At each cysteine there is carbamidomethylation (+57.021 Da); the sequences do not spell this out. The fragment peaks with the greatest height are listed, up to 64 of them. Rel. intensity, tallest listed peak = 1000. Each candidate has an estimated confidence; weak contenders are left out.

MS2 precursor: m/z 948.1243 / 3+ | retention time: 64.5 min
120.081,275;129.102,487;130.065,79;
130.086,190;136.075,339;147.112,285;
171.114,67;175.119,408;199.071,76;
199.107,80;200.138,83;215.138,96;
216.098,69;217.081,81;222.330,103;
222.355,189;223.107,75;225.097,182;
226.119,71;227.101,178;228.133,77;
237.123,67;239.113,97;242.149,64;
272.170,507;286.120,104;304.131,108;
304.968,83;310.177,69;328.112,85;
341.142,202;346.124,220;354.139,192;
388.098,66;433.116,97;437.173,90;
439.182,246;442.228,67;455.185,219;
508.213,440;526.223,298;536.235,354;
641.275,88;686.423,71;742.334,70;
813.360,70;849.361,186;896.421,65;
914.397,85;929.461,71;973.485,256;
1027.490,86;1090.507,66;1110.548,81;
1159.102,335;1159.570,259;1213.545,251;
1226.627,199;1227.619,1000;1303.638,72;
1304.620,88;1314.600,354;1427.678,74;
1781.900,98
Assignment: SEHTAPPPEDPTDKIPEAEDLLGVER (probable)
Theoretical neutral mass: 2841.3668 Da; Precursor error: -5.5 ppm; Share of listed intensity explained: 34%; Cleavages seen: 9 of 25; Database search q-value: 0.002; From protein: Zinc finger protein 512B (Zfp512b, B7ZCR6); Protein's organism: Mus musculus; Observed mass: 2841.351 Da; Residues the ladder does not order: S1-E2, P7-D10, P11-I15, P16-D20, L21-E25
Matched peaks:
mz,ion
175.119,y1
199.071,b2-H2O
217.081,b2
354.139,b3
437.173,b4-H2O
439.182,int(PPED)
442.228,int(PTDK)
455.185,b4
508.213,b5-H2O
526.223,b5
536.235,int(PPPED)
686.423,y6
1110.548,y20++
1227.619,y11
1781.900,y16
Probably mixed in: MATYLTGELTATSEDYK (2+, m/z 947.44): y1 147.112, b3 304.131, y2 310.177, y5 641.275, y7 813.360, y9 1027.490, y12 1314.600, y13 1427.678

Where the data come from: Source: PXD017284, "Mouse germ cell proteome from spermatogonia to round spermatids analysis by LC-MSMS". The sample under study is from Mus musculus. Experimental condition: material: male germ cells; fraction: fraction 1. The proteins had been digested by trypsin. Setup: Q Exactive HF, HCD.